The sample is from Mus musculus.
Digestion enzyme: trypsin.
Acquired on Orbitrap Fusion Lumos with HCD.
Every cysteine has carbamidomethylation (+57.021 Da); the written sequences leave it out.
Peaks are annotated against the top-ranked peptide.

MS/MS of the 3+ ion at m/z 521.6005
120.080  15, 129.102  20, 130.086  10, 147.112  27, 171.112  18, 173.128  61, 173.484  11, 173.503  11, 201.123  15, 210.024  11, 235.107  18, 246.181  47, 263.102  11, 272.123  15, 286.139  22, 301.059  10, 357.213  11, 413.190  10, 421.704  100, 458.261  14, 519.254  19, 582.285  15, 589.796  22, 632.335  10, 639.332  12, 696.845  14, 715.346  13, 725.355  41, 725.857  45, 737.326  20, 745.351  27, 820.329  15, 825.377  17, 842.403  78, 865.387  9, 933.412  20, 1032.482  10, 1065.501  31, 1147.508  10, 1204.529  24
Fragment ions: 147.112 y1, 246.181 y2, 737.326 y6, 865.387 y7, 1065.501 y9, 589.796 y10^2, 639.332 y11^2, 696.845 y12^2, 725.355 y13^2, 171.112 b2, 286.139 b3, 129.102 y1-H2O, 130.086 y1-NH3, 272.123 GDV internal, 725.857 y13^2 M+1
Candidates, best first:
1. LGDVISIQPCPDVK with a sodium ion in place of a proton (+21.982 Da) (unlocalised) - 0.90
Neutral mass: 1561.780 Da